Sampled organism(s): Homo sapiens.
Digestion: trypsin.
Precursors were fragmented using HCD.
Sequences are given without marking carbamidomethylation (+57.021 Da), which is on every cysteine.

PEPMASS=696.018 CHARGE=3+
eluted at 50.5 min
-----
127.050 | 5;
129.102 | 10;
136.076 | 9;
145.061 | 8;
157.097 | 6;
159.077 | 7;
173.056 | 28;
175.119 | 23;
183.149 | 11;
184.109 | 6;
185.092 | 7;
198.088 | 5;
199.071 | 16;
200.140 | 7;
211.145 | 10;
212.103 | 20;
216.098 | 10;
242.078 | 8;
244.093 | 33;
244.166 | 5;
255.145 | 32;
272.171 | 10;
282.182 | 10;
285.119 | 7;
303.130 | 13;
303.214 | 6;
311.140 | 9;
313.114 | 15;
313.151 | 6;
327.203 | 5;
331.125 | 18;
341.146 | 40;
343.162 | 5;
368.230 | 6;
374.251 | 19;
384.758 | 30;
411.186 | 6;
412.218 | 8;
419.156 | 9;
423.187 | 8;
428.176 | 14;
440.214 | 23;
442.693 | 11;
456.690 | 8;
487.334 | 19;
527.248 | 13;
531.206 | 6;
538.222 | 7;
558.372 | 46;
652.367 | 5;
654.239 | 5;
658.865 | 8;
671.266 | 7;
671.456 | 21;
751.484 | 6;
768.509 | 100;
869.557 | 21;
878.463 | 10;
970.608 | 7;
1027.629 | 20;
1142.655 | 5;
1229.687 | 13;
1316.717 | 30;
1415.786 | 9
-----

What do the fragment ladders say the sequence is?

Precursor m/z 696.018, charge 3+, neutral mass 2085.032 Da.

Stepping through the y ions from the C-terminus, beginning from water plus a proton (19.018):
y1 175.119: +156.101 = R
y2 303.214: +128.095 = K
y3 374.251: +71.037 = A
y4 487.334: +113.083 = L/I
y5 558.372: +71.038 = A
y6 671.456: +113.084 = L/I
y7 768.509: +97.053 = P
y8 869.557: +101.048 = T
y9 970.608: +101.051 = T
y10 1027.629: +57.021 = G
y11 1142.655: +115.026 = D
y12 1229.687: +87.032 = S
y13 1316.717: +87.030 = S
y14 1415.786: +99.069 = V
Final y -> MH+: 670.25 = an unresolved gap

From the N-terminus, the b series, with one proton (1.007) as its origin:
b2 173.056: +172.049 = a gap (could be D + G, in either order)
b3 244.093: +71.037 = A
b4 331.125: +87.032 = S
b5 428.176: +97.051 = P
b7 671.266: +243.090 = a gap (could be D + Q, or E + N, or G + W, in either order)

These singly charged ions give only part of the sequence: [172.049 Da]ASP[243.090 Da]VSSDGTTPLALAKR. Each L may be isoleucine.

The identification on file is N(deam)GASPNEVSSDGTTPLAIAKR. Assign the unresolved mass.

172.049 Da is N(deam)G, whose residues add up to 172.048.
243.090 Da is NE, whose residues add up to 243.086.
Whole peptide: calculated 2085.034 Da, measured 2085.032.

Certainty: near certain, 99%
Fragment assignments:
- a2, 145.06
- internal-SP-CO, 157.10
- internal-AS, 159.08
- b2, 173.06
- y1, 175.12
- internal-PL-CO, 183.15
- internal-PN-CO, 184.11
- internal-SP, 185.09
- internal-AK, 200.14
- internal-PL, 211.15
- internal-PN, 212.10
- a3, 216.10
- b3, 244.09
- internal-PLA, 282.18
- a4, 303.13
- y2, 303.21
- b4-H2O, 313.11
- internal-GASP, 313.15
- b4, 331.13
- internal-PNE, 341.15
- internal-NEV, 343.16
- y3, 374.25
- y7²⁺, 384.76
- b5, 428.18
- internal-PNEV, 440.21
- y4, 487.33
- internal-PNEVS, 527.25
- y5, 558.37
- b7-NH3, 654.24
- y13²⁺, 658.87
- b7, 671.27
- y6, 671.46
- y7-NH3, 751.48
- y7, 768.51
- y8, 869.56
- y17²⁺, 878.46
- y9, 970.61
- y10, 1027.63
- y11, 1142.66
- y12, 1229.69
- y13, 1316.72
- y14, 1415.79